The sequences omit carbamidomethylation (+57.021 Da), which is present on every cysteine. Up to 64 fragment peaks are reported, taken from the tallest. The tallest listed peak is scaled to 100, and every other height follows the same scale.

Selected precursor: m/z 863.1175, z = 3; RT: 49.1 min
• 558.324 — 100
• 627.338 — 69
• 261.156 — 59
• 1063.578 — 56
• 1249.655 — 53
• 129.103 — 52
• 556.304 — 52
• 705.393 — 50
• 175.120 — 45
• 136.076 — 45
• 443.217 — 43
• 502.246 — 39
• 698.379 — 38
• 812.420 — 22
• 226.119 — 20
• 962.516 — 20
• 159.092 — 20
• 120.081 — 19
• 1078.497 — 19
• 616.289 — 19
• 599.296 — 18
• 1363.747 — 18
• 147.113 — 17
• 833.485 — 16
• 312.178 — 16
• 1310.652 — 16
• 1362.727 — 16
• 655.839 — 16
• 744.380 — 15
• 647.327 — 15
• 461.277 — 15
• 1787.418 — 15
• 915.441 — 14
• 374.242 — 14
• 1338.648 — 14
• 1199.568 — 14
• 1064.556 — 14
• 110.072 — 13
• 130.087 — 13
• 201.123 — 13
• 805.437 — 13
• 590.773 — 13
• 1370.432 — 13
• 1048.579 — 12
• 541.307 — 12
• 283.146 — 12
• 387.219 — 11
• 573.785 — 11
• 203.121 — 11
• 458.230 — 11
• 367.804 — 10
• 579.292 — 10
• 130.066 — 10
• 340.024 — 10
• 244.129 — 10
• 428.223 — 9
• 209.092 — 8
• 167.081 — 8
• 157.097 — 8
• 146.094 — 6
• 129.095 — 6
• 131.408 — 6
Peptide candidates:
* VMRDNKGNYFLWTEKFPSLNK (90%)
Formula: C119H179N31O32S; Monoisotopic mass: 2586.3053 Da; Intensity explained: 55%; Protein: GRB2-related adapter protein 2 (GRAP2, O75791); Residues: 107-127; Neutral mass: 2586.331 Da; Order taken from the database: V1-R3, G7-N8
Fragment annotation: immonium F = 120.081, y1-H2O = 129.103, y1-NH3 = 130.087, immonium Y = 136.076, y1 = 147.113, immonium W = 159.092, int. SL = 201.123, a2 = 203.121, y2-NH3 = 244.129, y2 = 261.156, y3 = 374.242, b3 = 387.219, b8 2+ = 458.230, y4 = 461.277, b4 = 502.246, y5-NH3 = 541.307, y5 = 558.324, b5 = 616.289, y6 = 705.393, b6 = 744.380, y7 = 833.485, b8 = 915.441, y8 = 962.516, y9 = 1063.578, b9 = 1078.497, y10 = 1249.655, b11 = 1338.648, y11 = 1362.727

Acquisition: The sample was taken from Homo sapiens. The protease here was trypsin. Fragmented by HCD.